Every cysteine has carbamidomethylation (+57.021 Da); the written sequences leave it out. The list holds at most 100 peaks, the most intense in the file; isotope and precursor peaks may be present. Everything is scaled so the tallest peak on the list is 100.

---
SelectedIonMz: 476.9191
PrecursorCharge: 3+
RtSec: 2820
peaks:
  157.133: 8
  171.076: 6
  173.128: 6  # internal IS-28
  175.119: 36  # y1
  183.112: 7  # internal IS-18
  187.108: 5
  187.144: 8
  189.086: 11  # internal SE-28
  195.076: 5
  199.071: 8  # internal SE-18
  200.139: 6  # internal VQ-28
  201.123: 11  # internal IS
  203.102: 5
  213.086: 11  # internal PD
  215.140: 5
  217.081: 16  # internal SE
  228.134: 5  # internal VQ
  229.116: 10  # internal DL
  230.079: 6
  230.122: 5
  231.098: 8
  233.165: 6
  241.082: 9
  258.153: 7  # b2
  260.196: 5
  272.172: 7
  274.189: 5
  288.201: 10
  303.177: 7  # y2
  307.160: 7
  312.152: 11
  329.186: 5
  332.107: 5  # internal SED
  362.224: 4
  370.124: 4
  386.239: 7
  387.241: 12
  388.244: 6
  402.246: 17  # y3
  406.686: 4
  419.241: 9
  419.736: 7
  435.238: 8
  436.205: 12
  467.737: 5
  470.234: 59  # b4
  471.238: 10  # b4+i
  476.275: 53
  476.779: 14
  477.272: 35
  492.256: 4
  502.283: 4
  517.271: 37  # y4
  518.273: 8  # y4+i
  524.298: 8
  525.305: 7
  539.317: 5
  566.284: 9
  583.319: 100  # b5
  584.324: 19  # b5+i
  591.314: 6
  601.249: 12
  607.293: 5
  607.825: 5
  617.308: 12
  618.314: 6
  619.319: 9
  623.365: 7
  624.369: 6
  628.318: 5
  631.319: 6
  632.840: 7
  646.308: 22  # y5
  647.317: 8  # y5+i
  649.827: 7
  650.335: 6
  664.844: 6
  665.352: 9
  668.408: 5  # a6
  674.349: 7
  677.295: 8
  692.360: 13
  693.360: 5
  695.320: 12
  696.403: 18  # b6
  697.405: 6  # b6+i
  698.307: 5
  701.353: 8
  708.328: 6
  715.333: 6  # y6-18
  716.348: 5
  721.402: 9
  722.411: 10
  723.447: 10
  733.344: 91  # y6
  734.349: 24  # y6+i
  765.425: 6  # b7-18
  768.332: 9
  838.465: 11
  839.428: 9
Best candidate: TRPDLISEDVQR
Confidence: very high
Next best: none close
Modifications: none
Chemical formula: C59H101N19O22
Mass error: -1.0 ppm
Share of listed intensity explained: 50%
Neutral mass: 1427.735 Da
Order not fixed by the main ion series: T1-R2, P3-D4

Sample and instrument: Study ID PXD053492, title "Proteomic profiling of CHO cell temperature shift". Source organism: Cricetulus griseus. Recorded for this sample: strain: CHO-K1 (monoclonal antibody producing); material: cells; medium: SFM-II; treatment: temperature shift to 31 °C. Proteolytic enzyme: trypsin. Instrument: Orbitrap Eclipse (fragmentation by HCD).